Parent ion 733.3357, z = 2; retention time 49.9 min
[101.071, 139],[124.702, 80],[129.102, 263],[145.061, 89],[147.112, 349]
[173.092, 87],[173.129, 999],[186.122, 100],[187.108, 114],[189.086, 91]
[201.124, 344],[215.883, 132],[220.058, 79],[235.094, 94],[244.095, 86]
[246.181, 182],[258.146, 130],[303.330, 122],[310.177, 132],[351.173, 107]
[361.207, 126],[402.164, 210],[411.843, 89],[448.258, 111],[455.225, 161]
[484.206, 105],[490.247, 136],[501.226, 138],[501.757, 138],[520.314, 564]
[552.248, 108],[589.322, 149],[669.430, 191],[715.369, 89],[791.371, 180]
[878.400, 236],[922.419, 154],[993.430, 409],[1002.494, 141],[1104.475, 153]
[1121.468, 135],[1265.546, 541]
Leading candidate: SIGSQDSSDVEDVK 99%
PTMs: none | Molecular formula: C58H96N16O28 | Error: -0.8 ppm | Backbone bonds with an ion: 10 of 13 | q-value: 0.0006 | Cleavage: one end was not made by the enzyme
Fragment ions: 101.071 = immonium Q | 129.102 = y_1-H2O | 145.061 = int. GS | 147.112 = y_1 | 173.129 = a_2 | 201.124 = b_2 | 246.181 = y_2 | 258.146 = b_3 | 361.207 = y_3 | 455.225 = b_5-H2O | 490.247 = y_4 | 552.248 = y_10-H2O 2+ | 589.322 = y_5 | 791.371 = y_7 | 878.400 = y_8 | 993.430 = y_9 | 1104.475 = y_10-NH3 | 1265.546 = y_12

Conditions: The proteins were cleaved with trypsin. For these spectra the fragmentation method was HCD.